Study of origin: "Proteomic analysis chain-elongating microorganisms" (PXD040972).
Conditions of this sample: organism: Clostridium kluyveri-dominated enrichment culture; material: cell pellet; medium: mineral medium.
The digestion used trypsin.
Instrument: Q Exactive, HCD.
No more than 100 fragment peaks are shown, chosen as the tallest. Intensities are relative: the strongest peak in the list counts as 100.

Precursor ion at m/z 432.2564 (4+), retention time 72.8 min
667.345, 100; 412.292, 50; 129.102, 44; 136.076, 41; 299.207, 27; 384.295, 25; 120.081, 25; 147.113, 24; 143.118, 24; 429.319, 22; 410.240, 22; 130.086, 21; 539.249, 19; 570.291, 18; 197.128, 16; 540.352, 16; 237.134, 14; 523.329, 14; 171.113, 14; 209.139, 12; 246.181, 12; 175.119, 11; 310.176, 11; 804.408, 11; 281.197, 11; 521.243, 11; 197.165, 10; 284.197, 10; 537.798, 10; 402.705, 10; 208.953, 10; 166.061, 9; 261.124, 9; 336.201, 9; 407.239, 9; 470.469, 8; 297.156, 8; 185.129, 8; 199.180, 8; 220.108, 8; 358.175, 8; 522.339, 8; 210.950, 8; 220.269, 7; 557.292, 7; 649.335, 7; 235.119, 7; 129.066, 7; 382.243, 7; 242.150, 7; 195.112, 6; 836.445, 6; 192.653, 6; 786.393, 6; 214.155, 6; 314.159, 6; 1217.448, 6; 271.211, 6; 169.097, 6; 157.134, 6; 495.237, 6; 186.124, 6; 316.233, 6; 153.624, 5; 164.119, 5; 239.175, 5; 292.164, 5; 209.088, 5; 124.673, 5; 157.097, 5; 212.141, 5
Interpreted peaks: y(5) 667.345 | b(4) 412.292 | y(1)-H2O 129.102 | Y immonium 136.076 | b(3) 299.207 | a(4) 384.295 | y(1) 147.113 | internal GL-CO 143.118 | y(1)-NH3 130.086 | y(4) 570.291 | b(5) 540.352 | internal VH 237.134 | b(5)-NH3 523.329 | internal GL 171.113 | internal VH-CO 209.139 | y(2) 310.176 | y(6) 804.408 | b(3)-H2O 281.197 | internal PPYY 521.243 | internal GLI 284.197 | y(6)^2 402.705 | internal PY 261.124 | internal VVH 336.201 | internal AVVH 407.239 | internal IA 185.129 | internal PPY 358.175 | b(5)-H2O 522.339 | internal HP 235.119 | internal IQ 242.150 | internal PP 195.112 | internal IQ-CO 214.155 | a(3) 271.211 | b(2)-NH3 169.097 | internal IA-CO 157.134 | internal HPPY 495.237 | b(2) 186.124 | y(2)-H2O 292.164
Proposed peptide: KGLIQIAVVHPPYYK, confident
Mods: none; Formula: C84H132N20O19; Theoretical neutral mass: 1724.9978 Da; Precursor mass error: -0.7 ppm; Share of listed intensity explained: 66%; Bond coverage: 9 of 14; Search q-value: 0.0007; Residues the ladder does not order: K1-G2, I6-V9, P12-Y13